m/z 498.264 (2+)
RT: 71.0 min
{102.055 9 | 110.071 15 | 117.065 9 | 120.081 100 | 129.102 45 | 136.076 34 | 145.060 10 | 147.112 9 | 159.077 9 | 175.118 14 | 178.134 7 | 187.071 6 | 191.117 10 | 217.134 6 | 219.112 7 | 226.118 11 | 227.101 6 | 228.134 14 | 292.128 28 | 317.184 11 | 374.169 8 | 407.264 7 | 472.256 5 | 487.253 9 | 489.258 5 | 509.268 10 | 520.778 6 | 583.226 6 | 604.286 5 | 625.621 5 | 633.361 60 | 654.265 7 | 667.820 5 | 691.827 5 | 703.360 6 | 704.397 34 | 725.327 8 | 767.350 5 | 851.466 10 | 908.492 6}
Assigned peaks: 147.11 -> y1 +K, 407.26 -> y3 +FL, 633.36 -> y5 +PE, 317.18 -> y5^2+, 704.40 -> y6 +A, 851.47 -> y7 +F, 908.49 -> y8 +G, 145.06 -> b2 +SG, 292.13 -> b3 +F, 129.10 -> y1-18, 117.07 -> a2, 489.26 -> p-18^2+, 191.12 -> int FA-28, 219.11 -> int FA, 227.10 -> int PE, 374.17 -> int PEF, 487.25 -> int PEFL, 102.06 -> imm E, 120.08 -> imm F
Sequence: SGFAPEFLK (very strong)
PTMs: none
Bonds covered: 6 of 8
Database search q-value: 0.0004

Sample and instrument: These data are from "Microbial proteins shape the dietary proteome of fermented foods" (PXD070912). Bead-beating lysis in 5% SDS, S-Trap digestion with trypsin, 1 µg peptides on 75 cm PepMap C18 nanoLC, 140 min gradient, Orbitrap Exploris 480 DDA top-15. Recorded for this sample: material: tempeh; extract: SDS lysate, S-Trap tryptic peptides. Protein cleavage by trypsin. Peptides were fragmented with HCD and the spectra were recorded on Orbitrap Exploris 480.